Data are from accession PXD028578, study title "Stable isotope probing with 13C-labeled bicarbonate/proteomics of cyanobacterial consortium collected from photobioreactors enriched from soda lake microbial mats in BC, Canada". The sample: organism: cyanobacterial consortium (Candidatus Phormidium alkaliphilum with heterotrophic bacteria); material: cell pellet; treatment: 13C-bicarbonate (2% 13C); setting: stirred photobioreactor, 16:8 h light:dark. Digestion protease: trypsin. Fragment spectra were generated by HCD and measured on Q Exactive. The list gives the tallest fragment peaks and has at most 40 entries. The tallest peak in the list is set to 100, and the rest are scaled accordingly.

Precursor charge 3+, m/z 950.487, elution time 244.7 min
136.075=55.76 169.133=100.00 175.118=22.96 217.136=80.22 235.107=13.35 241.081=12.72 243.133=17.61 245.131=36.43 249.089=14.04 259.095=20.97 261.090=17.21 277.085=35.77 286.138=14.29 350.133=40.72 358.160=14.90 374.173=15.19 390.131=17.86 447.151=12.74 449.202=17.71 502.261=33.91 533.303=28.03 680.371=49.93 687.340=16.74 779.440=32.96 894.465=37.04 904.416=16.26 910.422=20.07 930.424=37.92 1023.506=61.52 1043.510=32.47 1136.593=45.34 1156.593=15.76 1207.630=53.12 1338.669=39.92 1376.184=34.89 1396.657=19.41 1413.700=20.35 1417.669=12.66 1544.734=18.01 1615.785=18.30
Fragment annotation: 175.118 y1 | 502.261 y4 | 687.340 y6 | 930.424 y8 | 1043.510 y9 | 1156.593 y10 | 1396.657 b12 | 1338.669 y23-NH3++ | 449.202 int(GVYE) | 136.075 imm. Y
Peptide call: VGVYEFLQTTEELALLINENAPTER, high
PTMs: none | Monoisotopic mass: 2848.4495 Da | Bond coverage: 7 of 24 | Neutral mass: 2848.439 Da